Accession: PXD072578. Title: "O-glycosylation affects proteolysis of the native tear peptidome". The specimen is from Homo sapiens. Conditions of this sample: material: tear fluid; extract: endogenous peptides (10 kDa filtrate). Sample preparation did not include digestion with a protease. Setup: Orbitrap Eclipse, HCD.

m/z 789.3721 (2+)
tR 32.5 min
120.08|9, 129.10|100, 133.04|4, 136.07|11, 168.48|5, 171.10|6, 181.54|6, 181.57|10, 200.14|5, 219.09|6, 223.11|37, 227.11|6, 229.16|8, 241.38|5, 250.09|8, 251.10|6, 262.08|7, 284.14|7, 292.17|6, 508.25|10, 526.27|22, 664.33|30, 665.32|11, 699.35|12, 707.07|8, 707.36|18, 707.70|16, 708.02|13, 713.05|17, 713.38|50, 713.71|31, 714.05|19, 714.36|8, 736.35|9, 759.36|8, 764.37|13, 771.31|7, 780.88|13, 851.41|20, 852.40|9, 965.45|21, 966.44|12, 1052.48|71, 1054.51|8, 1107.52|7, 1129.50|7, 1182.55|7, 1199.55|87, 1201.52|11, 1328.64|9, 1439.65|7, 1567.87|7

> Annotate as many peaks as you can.
250.09 (y2 +C(cam)A); 707.36 (y6); 764.37 (y7 +G); 851.41 (y8 +S); 965.45 (y9 +N); 1052.48 (y10 +S); 1199.55 (y11 +F); 664.33 (y12(2+) +K); 251.10 (b2 +SY); 526.27 (b4 +KF); 1328.64 (b12); 508.25 (b4-H2O); 223.11 (a2); 262.08 (internal-TC(cam)); 292.17 (internal-YK); 120.08 (immonium F); 133.04 (immonium C(cam)); 136.07 (immonium Y)

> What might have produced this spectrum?
SYKFSNSGSRITC(cam)A (prob. 0.99)